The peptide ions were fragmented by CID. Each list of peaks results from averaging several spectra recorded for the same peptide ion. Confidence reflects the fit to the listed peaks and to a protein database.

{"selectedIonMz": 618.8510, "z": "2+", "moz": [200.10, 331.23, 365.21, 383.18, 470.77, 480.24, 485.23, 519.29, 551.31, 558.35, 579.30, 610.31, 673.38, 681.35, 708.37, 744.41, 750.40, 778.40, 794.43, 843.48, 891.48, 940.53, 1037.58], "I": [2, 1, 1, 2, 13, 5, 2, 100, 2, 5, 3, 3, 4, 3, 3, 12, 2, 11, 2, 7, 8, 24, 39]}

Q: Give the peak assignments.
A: 331.23 [y(3)]; 558.35 [y(5)]; 673.38 [y(6)]; 744.41 [y(7)]; 843.48 [y(8)]; 940.53 [y(9)]; 470.77 [y(9)^2]; 1037.58 [y(10)]; 519.29 [y(10)^2]; 200.10 [b(2)]; 778.40 [b(8)]; 750.40 [a(8)]; 365.21 [int PPVA]; 383.18 [int PVAD]; 480.24 [int PPVAD]; 579.30 [int PPVADV]; 610.31 [int PVADVQ]

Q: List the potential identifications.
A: AQPPVADVQALK
Estimated confidence: confident, 99%
Competing matches: none

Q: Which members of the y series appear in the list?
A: y3, y5, y6, y7, y8, y9 and y10.

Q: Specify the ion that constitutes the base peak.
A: That peak, m/z 519.29, is y(10)^2: the last 10 residues (PPVADVQALK), charge 2+.

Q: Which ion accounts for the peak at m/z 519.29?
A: That peak, m/z 519.29, is y(10)^2: the last 10 residues (PPVADVQALK), charge 2+.